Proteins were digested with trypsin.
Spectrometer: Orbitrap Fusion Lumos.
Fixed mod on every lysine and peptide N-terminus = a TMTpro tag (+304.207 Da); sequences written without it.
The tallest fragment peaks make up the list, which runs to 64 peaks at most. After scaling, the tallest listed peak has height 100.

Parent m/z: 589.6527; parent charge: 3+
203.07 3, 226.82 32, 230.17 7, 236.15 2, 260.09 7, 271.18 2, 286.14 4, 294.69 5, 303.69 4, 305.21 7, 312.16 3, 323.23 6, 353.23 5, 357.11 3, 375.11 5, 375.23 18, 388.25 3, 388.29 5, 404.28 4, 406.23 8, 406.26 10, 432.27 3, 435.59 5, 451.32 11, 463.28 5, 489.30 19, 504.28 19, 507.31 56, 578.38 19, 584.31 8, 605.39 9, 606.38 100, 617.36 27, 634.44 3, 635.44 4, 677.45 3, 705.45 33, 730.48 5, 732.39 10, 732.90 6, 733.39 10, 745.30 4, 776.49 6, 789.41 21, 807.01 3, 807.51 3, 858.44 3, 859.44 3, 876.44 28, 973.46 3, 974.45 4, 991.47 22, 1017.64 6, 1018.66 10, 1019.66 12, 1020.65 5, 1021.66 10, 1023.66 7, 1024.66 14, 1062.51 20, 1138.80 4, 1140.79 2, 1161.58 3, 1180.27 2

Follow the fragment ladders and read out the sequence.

The precursor at m/z 589.6527, charge 3+, has a neutral mass of 1765.936 Da.

The y ions, taken from the C-terminus, build up from water plus a proton (19.018):
y? 375.23: +356.21 = a gap of unknown composition
y? 504.28: +129.05 = E
y? 617.36: +113.08 = L/I
y? 732.39: +115.03 = D
y? 789.41: +57.02 = G
y? 876.44: +87.03 = S
y? 991.47: +115.03 = D
y? 1062.51: +71.04 = A
y? 1161.58: +99.07 = V
MH+ minus the last y ion: 605.36 = a gap of unknown composition

b ions, from the N-terminus, starting at a proton (1.007):
b1 406.26: +405.25 = T with the terminal +304.21
b2 507.31: +101.05 = T
b3 606.38: +99.07 = V
b4 705.45: +99.07 = V
b5 776.49: +71.04 = A

Reading, N- to C-terminus: TTVVADSGDLE<356.21> (unresolved stretches are given as masses). L stands for leucine or isoleucine, which have the same mass.

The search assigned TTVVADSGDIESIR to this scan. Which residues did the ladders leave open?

356.21: SIR, 356.217 by calculation
Its calculated mass is 1765.938 Da, and the precursor gives 1765.936.

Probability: 99%
Fragment matches: 375.23 (y3), 504.28 (y4), 617.36 (y5), 732.39 (y6), 789.41 (y7), 876.44 (y8), 991.47 (y9), 1062.51 (y10), 1161.58 (y11), 406.26 (b1), 507.31 (b2), 606.38 (b3), 705.45 (b4), 776.49 (b5), 271.18 (y2-NH3), 858.44 (y8-H2O), 973.46 (y9-H2O), 489.30 (b2-H2O), 578.38 (a3), 677.45 (a4), 203.07 (internal DS), 260.09 (internal DSG), 286.14 (internal VAD), 375.11 (internal DSGD), 305.21 (intact tag), 859.44 (y8-H2O 13C)